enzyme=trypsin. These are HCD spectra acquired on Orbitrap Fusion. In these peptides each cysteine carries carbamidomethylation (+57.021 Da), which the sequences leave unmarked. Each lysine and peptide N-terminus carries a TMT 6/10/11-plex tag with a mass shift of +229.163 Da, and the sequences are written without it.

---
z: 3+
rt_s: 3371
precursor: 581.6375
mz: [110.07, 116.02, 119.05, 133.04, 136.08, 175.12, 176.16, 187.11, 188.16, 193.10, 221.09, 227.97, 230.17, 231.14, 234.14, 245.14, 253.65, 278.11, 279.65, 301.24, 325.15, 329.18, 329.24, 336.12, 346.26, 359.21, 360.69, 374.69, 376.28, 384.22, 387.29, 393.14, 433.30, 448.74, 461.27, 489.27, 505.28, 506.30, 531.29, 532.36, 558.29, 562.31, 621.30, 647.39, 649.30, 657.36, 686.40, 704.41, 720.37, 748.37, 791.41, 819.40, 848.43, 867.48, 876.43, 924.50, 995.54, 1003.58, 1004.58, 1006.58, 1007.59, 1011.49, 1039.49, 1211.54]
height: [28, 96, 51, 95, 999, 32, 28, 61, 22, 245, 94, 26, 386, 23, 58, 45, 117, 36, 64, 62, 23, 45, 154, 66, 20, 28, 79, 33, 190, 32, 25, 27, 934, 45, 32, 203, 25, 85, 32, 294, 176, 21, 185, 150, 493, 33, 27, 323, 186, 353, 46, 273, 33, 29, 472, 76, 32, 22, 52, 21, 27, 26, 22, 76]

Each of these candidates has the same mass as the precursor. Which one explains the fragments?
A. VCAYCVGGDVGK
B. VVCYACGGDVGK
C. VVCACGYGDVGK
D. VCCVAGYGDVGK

D, i.e. VCCVAGYGDVGK.

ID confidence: high
Ions assigned: 376.28 is y1, 433.30 is y2, 532.36 is y3, 647.39 is y4, 704.41 is y5, 867.48 is y6, 924.50 is y7, 995.54 is y8, 329.24 is b1, 489.27 is b2, 649.30 is b3, 748.37 is b4, 819.40 is b5, 876.43 is b6, 1039.49 is b7, 1211.54 is b9, 686.40 is y5-18, 301.24 is a1, 461.27 is a2, 621.30 is a3, 720.37 is a4, 791.41 is a5, 848.43 is a6, 1011.49 is a7, 193.10 is internal-GY-28, 221.09 is internal-GY, 278.11 is internal-GYG, 336.12 is internal-YGD, 393.14 is internal-GYGD, 133.04 is immonium C(cam), 136.08 is immonium Y, 230.17 is whole tag